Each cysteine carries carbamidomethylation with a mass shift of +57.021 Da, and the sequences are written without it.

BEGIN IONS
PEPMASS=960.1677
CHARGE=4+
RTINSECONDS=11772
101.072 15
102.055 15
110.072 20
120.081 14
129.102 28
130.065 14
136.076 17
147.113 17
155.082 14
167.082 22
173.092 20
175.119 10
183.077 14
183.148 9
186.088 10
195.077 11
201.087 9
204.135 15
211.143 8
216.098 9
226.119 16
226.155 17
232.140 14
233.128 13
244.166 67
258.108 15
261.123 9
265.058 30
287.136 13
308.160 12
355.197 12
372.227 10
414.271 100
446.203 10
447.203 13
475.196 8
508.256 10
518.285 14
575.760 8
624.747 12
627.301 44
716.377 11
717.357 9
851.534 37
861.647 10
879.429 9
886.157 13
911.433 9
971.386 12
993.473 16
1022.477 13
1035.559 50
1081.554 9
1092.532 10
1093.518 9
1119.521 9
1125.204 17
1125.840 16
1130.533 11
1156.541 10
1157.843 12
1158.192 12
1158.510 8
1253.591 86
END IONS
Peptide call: EAPS(+79.97)PLMIHS(+79.97)PQMSQFQSLTHQS(+79.97)PPQQNVQPK (25%); alternatively EAPS(+79.97)PLMIHS(+79.97)PQMSQFQS(+79.97)LTHQSPPQQNVQPK (5%); alternatively EAPS(+79.97)PLMIHSPQMS(+79.97)QFQSLTHQS(+79.97)PPQQNVQPK (5%)
These differ only in where the modification sits.
Precursor neutral mass: 3836.642 Da
Annotation under the best match:
y2	244.166
y9	1035.559
y1-H2O	129.102
a2	173.092
imm. H	110.072
y1	147.113
y2-H2O	226.155
imm. Q	101.072
a1	102.055
imm. F	120.081
b2-H2O	183.077
y9++	518.285
y17++	1022.477
y3-NH3	355.197
b16++	971.386
y3	372.227
b2	201.087
internal-PS(+79.97)PL	475.196

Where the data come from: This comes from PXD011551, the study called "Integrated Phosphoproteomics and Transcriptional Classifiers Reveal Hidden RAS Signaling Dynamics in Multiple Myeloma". The biological source of the sample is Homo sapiens. The sample: health: multiple myeloma; strain: MM.1S; extract: phosphopeptide enrichment (Fe3+-IMAC). The protein sample was treated with trypsin for digestion. Acquisition details: instrument Q Exactive Plus, fragmentation HCD.